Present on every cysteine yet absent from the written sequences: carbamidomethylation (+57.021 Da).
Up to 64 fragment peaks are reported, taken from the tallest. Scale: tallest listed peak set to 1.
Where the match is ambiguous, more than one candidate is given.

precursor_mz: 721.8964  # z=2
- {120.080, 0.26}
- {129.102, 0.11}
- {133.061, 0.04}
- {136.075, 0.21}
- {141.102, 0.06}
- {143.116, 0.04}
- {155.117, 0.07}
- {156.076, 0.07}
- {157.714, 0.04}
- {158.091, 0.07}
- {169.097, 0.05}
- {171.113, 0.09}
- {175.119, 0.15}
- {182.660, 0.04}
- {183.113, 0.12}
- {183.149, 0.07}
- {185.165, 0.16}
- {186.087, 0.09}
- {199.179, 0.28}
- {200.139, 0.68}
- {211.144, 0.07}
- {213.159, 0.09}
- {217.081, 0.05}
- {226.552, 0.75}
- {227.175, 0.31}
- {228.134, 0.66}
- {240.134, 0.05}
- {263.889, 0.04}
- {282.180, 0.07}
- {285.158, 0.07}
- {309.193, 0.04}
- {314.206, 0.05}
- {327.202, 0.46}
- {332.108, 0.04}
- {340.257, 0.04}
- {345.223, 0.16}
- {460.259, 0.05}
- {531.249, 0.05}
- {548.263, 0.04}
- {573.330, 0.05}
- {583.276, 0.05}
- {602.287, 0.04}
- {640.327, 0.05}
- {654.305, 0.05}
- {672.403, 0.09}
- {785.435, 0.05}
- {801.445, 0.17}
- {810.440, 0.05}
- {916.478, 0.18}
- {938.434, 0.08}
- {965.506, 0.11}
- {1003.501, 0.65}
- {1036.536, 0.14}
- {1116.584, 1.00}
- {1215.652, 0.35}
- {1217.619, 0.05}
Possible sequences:
* NLVLSDEVLDAVR - near certain, 99%
PTMs: none
Formula: C62H107N17O22
Calculated monoisotopic mass: 1441.7777 Da
Explained intensity: 57%
Backbone bonds with an ion: 9 of 12
Order taken from the database: N1-L2, L9-D10, A11-V12
Assignments: 143.116 [internal AV-CO], 158.091 [y1-NH3], 171.113 [internal AV], 175.119 [y1], 185.165 [internal LV-CO], 200.139 [a2], 213.159 [internal LV], 228.134 [b2], 309.193 [b3-H2O], 327.202 [b3], 332.108 [internal SDE], 345.223 [y3], 573.330 [y5], 672.403 [y6], 801.445 [y7], 916.478 [y8], 1003.501 [y9], 1116.584 [y10], 1215.652 [y11]

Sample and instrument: The specimen is from Fervidobacterium changbaicum. Sample conditions: strain: CBS-1; genome: CP026721. Proteins were cut into peptides with trypsin. For these measurements the instrument was Orbitrap Exploris 480.